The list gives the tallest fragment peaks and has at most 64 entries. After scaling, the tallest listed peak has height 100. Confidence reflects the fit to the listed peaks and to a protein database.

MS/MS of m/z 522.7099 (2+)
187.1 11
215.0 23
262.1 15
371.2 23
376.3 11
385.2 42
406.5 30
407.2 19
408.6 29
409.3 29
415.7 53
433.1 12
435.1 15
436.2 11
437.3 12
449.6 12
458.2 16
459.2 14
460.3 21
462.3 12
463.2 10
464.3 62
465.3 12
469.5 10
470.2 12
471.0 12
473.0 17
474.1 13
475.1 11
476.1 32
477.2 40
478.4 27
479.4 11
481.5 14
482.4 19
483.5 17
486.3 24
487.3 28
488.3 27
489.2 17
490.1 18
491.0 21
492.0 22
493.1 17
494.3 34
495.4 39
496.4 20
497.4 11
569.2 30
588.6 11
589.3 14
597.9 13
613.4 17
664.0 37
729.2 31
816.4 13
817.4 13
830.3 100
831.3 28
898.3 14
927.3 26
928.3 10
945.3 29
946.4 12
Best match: VDTC[Carbamidomethyl]C[Carbamidomethyl]FDK
Posterior probability: 99%
Runners-up: none found
Modifications: carbamidomethylation on C4 and carbamidomethylation on C5 | Molecular formula: C42H65N11O16S2 | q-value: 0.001 | Taxon: Trypanosoma cruzi | Observed mass: 1043.405 Da | Residues whose order the peaks leave open: none
Peak annotations: a_2+ at 187.1; b_2+ at 215.0; y_2+ at 262.1; y_3+ at 409.3; y_6++ at 415.7; b_4-H2O+ at 458.2; b_4+ at 476.1; y_4+ at 569.2; y_5+ at 729.2; y_6+ at 830.3; y_6+ isotope at 831.3; b_7+ at 898.3; y_7-H2O+ at 927.3; y_7+ at 945.3; y_7+ isotope at 946.4

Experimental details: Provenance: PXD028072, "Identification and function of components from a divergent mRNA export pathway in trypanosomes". The sample was obtained from Trypanosoma cruzi Dm28c. The sample: strain: Dm28c; genotype: wild type. Digestion was done with trypsin. MS used: LTQ Orbitrap XL ETD. The fragment scans are low resolution (about ±0.5 m/z).